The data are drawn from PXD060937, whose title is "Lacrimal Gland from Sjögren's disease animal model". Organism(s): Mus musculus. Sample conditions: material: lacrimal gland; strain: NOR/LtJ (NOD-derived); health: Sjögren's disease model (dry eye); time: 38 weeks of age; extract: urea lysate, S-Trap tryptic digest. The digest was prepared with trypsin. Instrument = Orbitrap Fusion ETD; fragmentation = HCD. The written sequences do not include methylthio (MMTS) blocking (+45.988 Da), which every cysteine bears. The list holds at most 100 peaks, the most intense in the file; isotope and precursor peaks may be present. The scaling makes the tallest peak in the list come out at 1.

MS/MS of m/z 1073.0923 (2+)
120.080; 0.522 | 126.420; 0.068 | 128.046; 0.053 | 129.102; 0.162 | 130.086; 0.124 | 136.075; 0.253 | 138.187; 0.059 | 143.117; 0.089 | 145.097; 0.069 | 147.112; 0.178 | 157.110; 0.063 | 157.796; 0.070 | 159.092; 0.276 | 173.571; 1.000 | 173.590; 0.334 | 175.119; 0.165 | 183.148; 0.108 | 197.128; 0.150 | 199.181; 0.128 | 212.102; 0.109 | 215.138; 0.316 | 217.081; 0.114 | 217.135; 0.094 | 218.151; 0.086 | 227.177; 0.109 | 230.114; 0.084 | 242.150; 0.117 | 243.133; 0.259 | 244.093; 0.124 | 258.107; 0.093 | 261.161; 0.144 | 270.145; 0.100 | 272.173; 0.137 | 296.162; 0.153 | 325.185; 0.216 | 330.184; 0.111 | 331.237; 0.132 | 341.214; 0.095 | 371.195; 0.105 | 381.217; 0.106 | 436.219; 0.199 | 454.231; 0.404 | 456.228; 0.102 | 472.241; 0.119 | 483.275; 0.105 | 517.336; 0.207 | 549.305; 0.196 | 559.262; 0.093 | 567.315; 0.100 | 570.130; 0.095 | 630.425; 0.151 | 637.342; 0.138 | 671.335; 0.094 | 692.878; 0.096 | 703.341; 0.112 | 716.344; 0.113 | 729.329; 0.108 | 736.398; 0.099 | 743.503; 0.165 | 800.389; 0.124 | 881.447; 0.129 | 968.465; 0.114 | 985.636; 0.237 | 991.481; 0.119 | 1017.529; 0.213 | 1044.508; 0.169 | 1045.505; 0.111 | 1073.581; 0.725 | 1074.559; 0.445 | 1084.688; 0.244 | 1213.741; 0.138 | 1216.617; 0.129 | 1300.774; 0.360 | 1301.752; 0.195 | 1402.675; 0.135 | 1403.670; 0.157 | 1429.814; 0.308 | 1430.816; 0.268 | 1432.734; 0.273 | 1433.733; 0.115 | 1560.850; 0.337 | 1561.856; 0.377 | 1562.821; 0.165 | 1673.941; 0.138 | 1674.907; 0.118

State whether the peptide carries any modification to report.
No, there is none to report.

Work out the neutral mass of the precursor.
By the relation M = (m/z − 1.00728) × 2, M is 2144.170 Da.

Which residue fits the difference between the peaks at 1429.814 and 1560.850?
For a gap of 131.036, the match is methionine (M), with residue mass 131.040.

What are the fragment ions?
y1-H2O at 129.10, y1-NH3 at 130.09, y1 at 147.11, internal-AGT-H2O at 212.10, a2 at 215.14, y2 at 218.15, internal-AGT at 230.11, internal-IAG at 242.15, b2 at 243.13, b3-H2O at 296.16, y3 at 331.24, b4 at 371.20, b5-H2O at 454.23, b5 at 472.24, y5 at 517.34, b6-H2O at 567.32, y6 at 630.43, y7 at 743.50, y9 at 985.64, y10 at 1084.69, y11 at 1213.74, y12 at 1300.77, b13 at 1402.68, b13 isotope at 1403.67, y13 at 1429.81, y13 isotope at 1430.82, y14 at 1560.85, y14 isotope at 1561.86, y15 at 1673.94

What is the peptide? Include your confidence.
EIAGTLMESEVLEILSVLAK, almost certain

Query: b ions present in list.
b2, b4, b5 and b13.